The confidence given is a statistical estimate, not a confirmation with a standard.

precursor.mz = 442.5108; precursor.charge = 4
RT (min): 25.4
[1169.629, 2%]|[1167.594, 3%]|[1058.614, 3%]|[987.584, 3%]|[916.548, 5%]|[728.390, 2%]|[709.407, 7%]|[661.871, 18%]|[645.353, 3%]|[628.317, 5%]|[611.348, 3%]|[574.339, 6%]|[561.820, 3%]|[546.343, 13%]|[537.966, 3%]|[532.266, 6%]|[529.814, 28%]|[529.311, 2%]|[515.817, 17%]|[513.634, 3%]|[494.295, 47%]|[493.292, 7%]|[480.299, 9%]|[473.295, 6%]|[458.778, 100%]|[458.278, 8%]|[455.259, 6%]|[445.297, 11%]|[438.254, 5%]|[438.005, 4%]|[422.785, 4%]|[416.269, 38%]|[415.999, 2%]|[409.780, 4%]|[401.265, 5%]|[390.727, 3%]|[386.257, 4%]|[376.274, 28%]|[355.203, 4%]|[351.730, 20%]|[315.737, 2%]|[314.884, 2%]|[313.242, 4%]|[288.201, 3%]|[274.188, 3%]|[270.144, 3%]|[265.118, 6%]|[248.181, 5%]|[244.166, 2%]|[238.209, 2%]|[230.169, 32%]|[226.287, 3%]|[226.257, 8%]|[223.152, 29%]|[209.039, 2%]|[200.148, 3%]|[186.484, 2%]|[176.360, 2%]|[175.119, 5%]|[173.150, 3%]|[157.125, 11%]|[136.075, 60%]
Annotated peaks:
Y immonium: 136.075
y2++: 223.152
cleaved tag: 230.169
internal YT: 265.118
b2++: 351.730
y4++: 355.203
y1: 376.274
y5++: 390.727
b3++: 401.265
precursor-H2O++++: 438.005
precursor-NH3++++: 438.254
y2: 445.297
b4++: 458.778
b5++: 494.295
y3-NH3: 529.311
b6++: 529.814
y3: 546.343
b7++: 611.348
b8++: 661.871
y4: 709.407
b4: 916.548
b5: 987.584
b6: 1058.614
Top hit: [+229.1629]-K[+229.1629]DVDAAYTS[-18.0106]K[+229.1629] (highly likely)
PTMs: a TMT 6/10/11-plex tag on the N-terminus, a TMT 6/10/11-plex tag on K1, dehydration on S9 and a TMT 6/10/11-plex tag on K10
Calculated mass: 1766.0183 Da
Precursor mass error: -2.4 ppm
Bond coverage: 8 of 9
Source protein: Keratin, type II cytoskeletal 73 (KRT73, Q86Y46)
Organism: Homo sapiens
Precursor neutral mass: 1766.014 Da
Order not fixed by the main ion series: K1-D2

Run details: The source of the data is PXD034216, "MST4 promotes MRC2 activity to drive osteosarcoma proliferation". Sample origin: Homo sapiens. Sample conditions: strain: SaOS-2; material: osteosarcoma cells; tmt mix: MST4 overexpression and empty vector control, three replicates each. Proteins were digested with trypsin. MS instrument: Orbitrap Fusion | fragmentation: HCD.